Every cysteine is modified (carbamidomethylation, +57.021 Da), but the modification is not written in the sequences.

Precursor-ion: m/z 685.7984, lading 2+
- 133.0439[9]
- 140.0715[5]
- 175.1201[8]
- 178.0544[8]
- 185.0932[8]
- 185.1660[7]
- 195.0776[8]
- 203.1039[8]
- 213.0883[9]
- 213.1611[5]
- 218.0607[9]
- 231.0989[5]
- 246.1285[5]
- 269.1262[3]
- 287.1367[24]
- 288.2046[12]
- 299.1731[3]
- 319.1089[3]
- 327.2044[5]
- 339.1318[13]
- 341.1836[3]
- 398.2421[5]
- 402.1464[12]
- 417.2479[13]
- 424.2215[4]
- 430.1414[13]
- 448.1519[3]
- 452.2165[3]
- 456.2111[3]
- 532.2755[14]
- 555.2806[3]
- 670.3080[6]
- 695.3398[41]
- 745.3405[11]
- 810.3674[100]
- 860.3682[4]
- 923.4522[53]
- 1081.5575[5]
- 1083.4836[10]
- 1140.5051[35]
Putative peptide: ETGCIDYDELR
Confidence in the match: 99%
Modified residues: only the fixed ones
Intensity explained: 69%
Cleavages seen: 9 of 10
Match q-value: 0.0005
Taxon: Kuenenia stuttgartiensis
Residues whose order the peaks leave open: E1-T2
Fragment matches: 133.0439: immonium C(cam), 175.1201: y1, 203.1039: a2, 213.0883: b2-H2O, 218.0607: internal GC, 231.0989: b2, 288.2046: y2, 319.1089: internal TGC, 417.2479: y3, 430.1414: b4-H2O, 448.1519: b4, 532.2755: y4, 695.3398: y5, 810.3674: y6, 923.4522: y7, 1083.4836: y8, 1140.5051: y9

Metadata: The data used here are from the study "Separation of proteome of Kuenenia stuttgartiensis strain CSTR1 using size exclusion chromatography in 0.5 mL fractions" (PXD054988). Species of origin: Candidatus Kuenenia stuttgartensis. The sample: run type: fraction series; strain: CSTR1; material: cell extract; extract: size exclusion fraction F17 (0.5 mL); fraction: F17. Digested with trypsin. Tandem mass spectra were obtained on Orbitrap Fusion by means of HCD fragmentation.